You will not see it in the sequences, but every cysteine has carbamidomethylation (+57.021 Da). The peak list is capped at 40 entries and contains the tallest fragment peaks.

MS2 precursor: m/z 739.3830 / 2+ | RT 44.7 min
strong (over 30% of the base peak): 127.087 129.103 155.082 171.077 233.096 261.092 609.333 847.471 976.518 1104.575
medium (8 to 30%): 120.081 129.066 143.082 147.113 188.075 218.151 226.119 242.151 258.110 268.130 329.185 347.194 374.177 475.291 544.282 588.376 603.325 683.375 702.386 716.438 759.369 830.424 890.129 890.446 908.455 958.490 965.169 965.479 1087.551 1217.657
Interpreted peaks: 147.113 y1; 218.151 y2; 347.194 y3; 475.291 y4; 588.376 y5; 716.438 y6; 847.471 y7; 976.518 y8; 1104.575 y9; 1217.657 y10; 609.333 y10++; 261.092 b2; 374.177 b3; 129.103 y1-H2O; 329.185 y3-H2O; 1087.551 y9-NH3; 544.282 y9-NH3++; 233.096 a2; 242.151 internal-IQ; 258.110 internal-QE
Top hit: MEIQEMQLKEAK
Match probability: 45%
Other candidates: MELQEMQLKEAK (prob. 45%)

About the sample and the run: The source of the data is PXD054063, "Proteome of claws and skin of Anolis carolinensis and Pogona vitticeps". Species listed for the study: Anolis carolinensis and Pogona vitticeps. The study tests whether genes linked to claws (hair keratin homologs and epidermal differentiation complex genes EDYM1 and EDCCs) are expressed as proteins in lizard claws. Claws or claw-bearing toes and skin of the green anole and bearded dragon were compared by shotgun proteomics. Sample conditions: material: back skin. Enzyme: trypsin. Tandem mass spectra were obtained on Orbitrap Exploris 480 by means of HCD fragmentation.